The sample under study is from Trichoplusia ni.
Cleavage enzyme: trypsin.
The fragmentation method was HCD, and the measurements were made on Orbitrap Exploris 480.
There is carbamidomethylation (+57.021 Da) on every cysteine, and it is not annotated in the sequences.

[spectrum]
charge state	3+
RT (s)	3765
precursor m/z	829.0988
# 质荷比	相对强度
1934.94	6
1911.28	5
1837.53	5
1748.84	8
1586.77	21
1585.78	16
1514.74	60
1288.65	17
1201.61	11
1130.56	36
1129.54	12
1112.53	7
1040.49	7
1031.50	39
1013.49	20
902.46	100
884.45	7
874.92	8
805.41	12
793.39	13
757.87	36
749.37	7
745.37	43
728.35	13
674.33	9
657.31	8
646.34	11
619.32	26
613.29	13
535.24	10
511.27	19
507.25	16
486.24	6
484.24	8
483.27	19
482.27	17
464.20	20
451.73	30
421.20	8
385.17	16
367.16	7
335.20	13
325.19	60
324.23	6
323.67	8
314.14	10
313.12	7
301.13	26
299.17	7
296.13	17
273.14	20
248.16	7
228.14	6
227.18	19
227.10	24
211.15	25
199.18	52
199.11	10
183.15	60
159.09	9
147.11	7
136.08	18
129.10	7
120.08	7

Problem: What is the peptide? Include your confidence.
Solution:
1. LLPINWYAPESAVEPWHFSTK - 0.90

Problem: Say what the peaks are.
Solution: 147.11 [y1] | 248.16 [y2] | 335.20 [y3] | 482.27 [y4] | 619.32 [y5] | 805.41 [y6] | 902.46 [y7] | 451.73 [y7^2+] | 1031.50 [y8] | 1130.56 [y9] | 1201.61 [y10] | 1288.65 [y11] | 1514.74 [y13] | 757.87 [y13^2+] | 1585.78 [y14] | 793.39 [y14^2+] | 1748.84 [y15] | 874.92 [y15^2+] | 1934.94 [y16] | 227.18 [b2] | 324.23 [b3] | 129.10 [y1-H2O] | 159.09 [y3-H2O^2+] | 884.45 [y7-H2O] | 1013.49 [y8-H2O] | 507.25 [y8-H2O^2+] | 199.18 [a2] | 183.15 [int. LP-CO] | 199.11 [int. PE-CO] | 211.15 [int. LP] | 227.10 [int. PE] | 228.14 [int. IN] | 273.14 [int. NW-CO] | 296.13 [int. PES-H2O] | 301.13 [int. NW] | 314.14 [int. PES] | 325.19 [int. PIN] | 385.17 [int. APES] | 421.20 [int. PWH] | 464.20 [int. NWY] | 484.24 [int. PESAV] | 511.27 [int. PINW] | 535.24 [int. NWYA] | 613.29 [int. PESAVE] | 674.33 [int. PINWY] | 745.37 [int. PINWYA] | 120.08 [Imm-F] | 136.08 [Imm-Y]

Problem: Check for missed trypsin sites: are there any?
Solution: None.

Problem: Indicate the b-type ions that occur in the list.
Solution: b2 and b3.